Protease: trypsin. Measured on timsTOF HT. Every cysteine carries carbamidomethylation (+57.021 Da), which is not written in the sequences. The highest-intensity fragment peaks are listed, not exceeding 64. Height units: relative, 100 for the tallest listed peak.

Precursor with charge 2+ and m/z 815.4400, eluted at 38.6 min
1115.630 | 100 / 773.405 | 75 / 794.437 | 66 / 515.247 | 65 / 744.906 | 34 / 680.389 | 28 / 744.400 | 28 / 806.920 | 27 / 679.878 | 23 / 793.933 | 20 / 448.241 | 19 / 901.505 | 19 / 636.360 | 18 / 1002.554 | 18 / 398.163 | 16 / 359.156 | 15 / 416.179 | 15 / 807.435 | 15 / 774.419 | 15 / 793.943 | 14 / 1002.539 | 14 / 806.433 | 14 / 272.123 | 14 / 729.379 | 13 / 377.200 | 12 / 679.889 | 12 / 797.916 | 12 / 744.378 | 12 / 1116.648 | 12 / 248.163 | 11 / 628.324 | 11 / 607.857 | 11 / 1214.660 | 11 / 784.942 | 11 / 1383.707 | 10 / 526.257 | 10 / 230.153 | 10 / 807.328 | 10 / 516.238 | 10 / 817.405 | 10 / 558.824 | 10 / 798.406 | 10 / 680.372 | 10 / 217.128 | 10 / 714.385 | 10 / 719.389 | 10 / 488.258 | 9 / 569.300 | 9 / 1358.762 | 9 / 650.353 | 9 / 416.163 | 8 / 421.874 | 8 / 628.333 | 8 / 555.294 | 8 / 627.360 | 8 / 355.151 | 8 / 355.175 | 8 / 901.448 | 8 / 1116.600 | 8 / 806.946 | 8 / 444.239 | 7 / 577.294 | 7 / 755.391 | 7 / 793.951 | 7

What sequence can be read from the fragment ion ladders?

In neutral form, the 2+ precursor at m/z 815.4400 has a mass of 1628.865 Da.

y series (read from the C-terminus; start 19.018, water plus a proton):
y2 248.163: +229.145 = a gap that could be K + T
y3 377.200: +129.037 = E
y4 448.241: +71.041 = A
y5 577.294: +129.053 = E
y7 773.405: +196.111 = a gap that could be P + V
y8 901.505: +128.100 = K
y9 1002.554: +101.049 = T
y10 1115.630: +113.076 = L/I
y ion 1358.762: +243.132 = a gap that could be D + K, or R + S
Between the last y ion and the whole peptide (MH+): 271.11 = a gap that could be D + R

b series, N-terminal end first, starting from the mass of a proton (1.007):
b2 272.123: +271.116 = a gap that could be D + R
b3 359.156: +87.033 = S
b4 416.179: +57.023 = G
b5 515.247: +99.068 = V
b6 628.333: +113.086 = L/I
b7 729.379: +101.046 = T

Putting the steps together: [271.116]SGVLTK[196.111]EAE[229.145]. This is not a full sequence. I and L are not distinguished.

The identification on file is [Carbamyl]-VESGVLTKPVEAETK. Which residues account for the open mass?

- [Carbamyl]-VE: calculated 271.117, observed 271.116
- PV: calculated 196.121, observed 196.111
- TK: calculated 229.143, observed 229.145
Calculated mass 1628.862 Da; observed 1628.865 Da.

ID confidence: fairly high
Ion assignments:
230.153,y2-H2O
248.163,y2
272.123,b2
359.156,b3
377.200,y3
398.163,b4-H2O
416.179,b4
448.241,y4
515.247,b5
577.294,y5
607.857,y11++
627.360,y12-H2O++
628.333,b6
636.360,y12++
679.878,y13++
729.379,b7
744.400,y14++
744.906,y14++ isotope
755.391,y7-H2O
773.405,y7
806.433,precursor-H2O++
806.920,precursor-NH3++
901.505,y8
1002.554,y9
1115.630,y10
1358.762,y13